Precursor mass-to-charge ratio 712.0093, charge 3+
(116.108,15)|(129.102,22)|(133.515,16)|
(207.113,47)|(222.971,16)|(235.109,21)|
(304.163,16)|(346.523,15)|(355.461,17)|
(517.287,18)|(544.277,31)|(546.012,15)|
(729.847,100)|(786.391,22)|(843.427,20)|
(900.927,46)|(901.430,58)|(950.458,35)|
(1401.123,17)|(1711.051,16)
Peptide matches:
1) SFVDNLGAQDAGVEVDERGR - 0.90
Modifications: none | Chemical formula: C88H140N28O34 | Theoretical neutral mass: 2133.0087 Da | Mass error: -1.2 ppm | Backbone bonds with an ion: 7 of 19 | Protein: Dihydrolipoyl dehydrogenase (lpdA, A0A4P9CBA1) | Organism: Eubacterium maltosivorans
Fragment annotation:
- y4, 517.287
- y10^2, 544.277
- y14^2, 729.847
- y15^2, 786.391
- y16^2, 843.427
- y17^2, 900.927
- y18^2, 950.458
- b2, 235.109
- a2, 207.113
- y17^2+i, 901.430

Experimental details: The sample analysed here came from Eubacterium maltosivorans. The sample: material: cells; medium: basal medium with 2.5 g/L peptone and 2.5 g/L yeast extract; treatment: betaine; dose: 20 mM; time: late exponential phase. The protease here was trypsin. The measurements used Orbitrap Exploris 480 as the mass spectrometer and HCD for fragmentation.